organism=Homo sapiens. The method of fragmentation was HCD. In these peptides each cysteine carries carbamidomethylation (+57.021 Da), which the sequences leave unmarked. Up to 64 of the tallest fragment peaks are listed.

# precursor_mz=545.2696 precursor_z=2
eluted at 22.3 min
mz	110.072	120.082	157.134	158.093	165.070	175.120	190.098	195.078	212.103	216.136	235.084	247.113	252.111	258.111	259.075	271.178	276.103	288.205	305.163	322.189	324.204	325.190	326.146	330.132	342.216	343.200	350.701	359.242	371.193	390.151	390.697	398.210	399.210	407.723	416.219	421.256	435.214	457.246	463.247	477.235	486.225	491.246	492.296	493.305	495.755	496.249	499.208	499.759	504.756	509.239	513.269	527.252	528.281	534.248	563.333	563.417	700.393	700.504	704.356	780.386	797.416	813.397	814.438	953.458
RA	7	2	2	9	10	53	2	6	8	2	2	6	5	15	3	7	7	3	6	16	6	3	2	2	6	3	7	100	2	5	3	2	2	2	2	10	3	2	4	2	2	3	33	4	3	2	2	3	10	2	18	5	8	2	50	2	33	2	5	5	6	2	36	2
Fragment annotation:
m/z 175.120: y1+
m/z 563.333: y5+
m/z 814.438: y7+
m/z 700.393: y6+
m/z 492.296: y4+
m/z 513.269: parent-CH4SO++
m/z 322.189: y2+
m/z 421.256: y3+
m/z 158.093: y1-NH3+
m/z 212.103: b2-CH4SO+
m/z 350.701: y6++
m/z 276.103: b2+
m/z 110.072: imm(H)
m/z 305.163: y2-NH3+
m/z 797.416: y7-NH3+
m/z 704.356: b7-CH4SO+
m/z 390.151: b3+
m/z 252.111: internal-NH
m/z 259.075: b2-NH3+
m/z 407.723: y7++
m/z 326.146: b3-CH4SO+
m/z 534.248: b5-CH4SO+
m/z 399.210: y7-NH3++
m/z 120.082: imm(F)
Peptide candidates:
  M[Oxidation]QNHAAVFR (confidence 0.99)
Molecular formula: C46H72N16O13S | Intensity explained: 57% | Backbone bonds with an ion: 7 of 8 | Source protein: Succinate dehydrogenase [ubiquinone] flavoprotein subunit, mitochondrial (SDHA, P31040) | Protein's organism: Homo sapiens